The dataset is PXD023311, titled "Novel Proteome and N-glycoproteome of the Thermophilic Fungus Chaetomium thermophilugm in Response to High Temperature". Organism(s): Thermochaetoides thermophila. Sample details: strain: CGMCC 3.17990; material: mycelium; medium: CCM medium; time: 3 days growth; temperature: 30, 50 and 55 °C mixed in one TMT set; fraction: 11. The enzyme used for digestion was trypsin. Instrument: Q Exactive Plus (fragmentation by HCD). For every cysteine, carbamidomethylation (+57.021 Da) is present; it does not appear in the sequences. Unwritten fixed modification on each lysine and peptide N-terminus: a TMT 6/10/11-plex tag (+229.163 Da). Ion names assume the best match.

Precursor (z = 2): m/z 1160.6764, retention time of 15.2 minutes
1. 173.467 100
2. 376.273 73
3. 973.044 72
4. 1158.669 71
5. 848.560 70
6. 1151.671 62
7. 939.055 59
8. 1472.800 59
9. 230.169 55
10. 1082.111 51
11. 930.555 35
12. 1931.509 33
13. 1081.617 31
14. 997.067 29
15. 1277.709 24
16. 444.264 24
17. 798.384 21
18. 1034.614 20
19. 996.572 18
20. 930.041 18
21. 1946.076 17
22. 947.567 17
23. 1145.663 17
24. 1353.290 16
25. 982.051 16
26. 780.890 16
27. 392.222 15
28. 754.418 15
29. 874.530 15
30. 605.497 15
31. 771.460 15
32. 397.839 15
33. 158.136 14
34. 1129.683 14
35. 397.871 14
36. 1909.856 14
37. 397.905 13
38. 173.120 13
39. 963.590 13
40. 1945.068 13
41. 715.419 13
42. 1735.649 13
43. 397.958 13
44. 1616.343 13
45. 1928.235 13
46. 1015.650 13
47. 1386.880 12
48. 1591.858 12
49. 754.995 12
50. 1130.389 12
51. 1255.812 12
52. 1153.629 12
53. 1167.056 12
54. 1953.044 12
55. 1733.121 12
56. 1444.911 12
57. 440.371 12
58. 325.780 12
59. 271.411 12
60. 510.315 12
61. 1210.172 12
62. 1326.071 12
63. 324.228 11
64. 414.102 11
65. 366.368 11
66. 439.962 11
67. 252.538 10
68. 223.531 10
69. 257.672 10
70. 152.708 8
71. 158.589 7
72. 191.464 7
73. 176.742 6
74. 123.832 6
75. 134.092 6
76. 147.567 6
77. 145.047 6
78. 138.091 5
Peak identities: 230.169: cleaved tag | 376.273: y1 | 444.264: b2 | 715.419: internal DEKL | 848.560: y3 | 874.530: y9²⁺ | 930.041: y10-H2O²⁺ | 930.555: b4 | 939.055: y10²⁺ | 963.590: y4 | 973.044: b11²⁺ | 996.572: y11²⁺ | 997.067: y11²⁺+i | 1034.614: y5 | 1145.663: y6-NH3 | 1151.671: precursor-H2O²⁺ | 1158.669: b6 | 1277.709: y7 | 1472.800: b9 | 1945.068: b11 | 1946.076: b11+i
ID: VDEKLDQADKDK
Posterior probability: 99%
Protein: Heat shock protein 70-like protein (CTHT_0007430, G0RYP6)
Species: Chaetomium thermophilum
Order not fixed by the main ion series: K10-D11